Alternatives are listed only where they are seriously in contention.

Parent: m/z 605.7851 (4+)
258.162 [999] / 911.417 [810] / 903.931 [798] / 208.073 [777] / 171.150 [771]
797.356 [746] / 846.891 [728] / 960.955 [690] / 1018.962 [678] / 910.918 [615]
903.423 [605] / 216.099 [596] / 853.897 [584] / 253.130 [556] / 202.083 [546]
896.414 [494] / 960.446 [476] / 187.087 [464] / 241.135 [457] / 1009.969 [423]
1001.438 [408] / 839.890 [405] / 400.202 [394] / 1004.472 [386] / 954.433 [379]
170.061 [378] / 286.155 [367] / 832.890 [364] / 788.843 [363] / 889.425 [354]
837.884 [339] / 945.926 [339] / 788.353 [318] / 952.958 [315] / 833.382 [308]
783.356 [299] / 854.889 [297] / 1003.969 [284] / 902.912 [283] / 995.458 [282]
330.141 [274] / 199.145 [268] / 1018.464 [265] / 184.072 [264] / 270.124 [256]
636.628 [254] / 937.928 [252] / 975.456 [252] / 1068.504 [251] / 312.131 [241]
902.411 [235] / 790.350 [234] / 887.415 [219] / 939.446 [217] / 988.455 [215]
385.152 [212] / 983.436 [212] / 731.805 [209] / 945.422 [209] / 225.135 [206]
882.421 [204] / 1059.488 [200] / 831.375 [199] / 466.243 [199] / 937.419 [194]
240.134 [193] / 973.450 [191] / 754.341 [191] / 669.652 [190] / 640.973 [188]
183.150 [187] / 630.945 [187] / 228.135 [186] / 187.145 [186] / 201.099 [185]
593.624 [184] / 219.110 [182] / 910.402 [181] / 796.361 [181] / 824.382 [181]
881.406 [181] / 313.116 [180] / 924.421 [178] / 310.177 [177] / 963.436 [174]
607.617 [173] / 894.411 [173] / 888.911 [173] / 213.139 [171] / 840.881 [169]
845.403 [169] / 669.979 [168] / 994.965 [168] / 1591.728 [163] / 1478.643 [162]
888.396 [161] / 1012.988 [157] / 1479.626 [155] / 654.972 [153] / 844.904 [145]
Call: unidentified
Neutral mass: 2419.111 Da

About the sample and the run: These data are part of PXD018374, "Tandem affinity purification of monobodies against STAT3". The biological material was derived from Homo sapiens. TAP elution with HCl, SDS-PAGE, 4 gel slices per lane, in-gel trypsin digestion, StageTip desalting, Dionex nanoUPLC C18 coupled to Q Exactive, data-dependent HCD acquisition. Instrument | Q Exactive.